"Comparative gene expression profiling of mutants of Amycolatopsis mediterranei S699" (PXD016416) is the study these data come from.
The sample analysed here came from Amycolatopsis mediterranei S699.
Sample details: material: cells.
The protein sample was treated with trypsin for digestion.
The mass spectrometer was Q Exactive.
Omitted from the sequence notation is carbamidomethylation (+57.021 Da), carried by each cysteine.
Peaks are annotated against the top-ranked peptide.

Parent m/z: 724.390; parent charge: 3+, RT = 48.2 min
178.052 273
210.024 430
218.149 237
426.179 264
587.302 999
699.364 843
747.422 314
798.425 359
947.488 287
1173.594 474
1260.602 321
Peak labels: {"218.149": "y2 +AK", "747.422": "y7", "1173.594": "y11", "587.302": "y11 2+", "699.364": "b8", "798.425": "b9 +V"}
Candidate sequences: {"LADTGAAVVLSPEEATSEVIAK": 0.90}
Share of listed intensity explained: 67%
Bond coverage: 5 of 21
Source protein: DNTP-hexose glycosyl transferase (RAM_03265, A0A9R0NR83)
Stretches of unproven order: L1-V8, L10-S11, P12-A15, T16-I20, A21-K22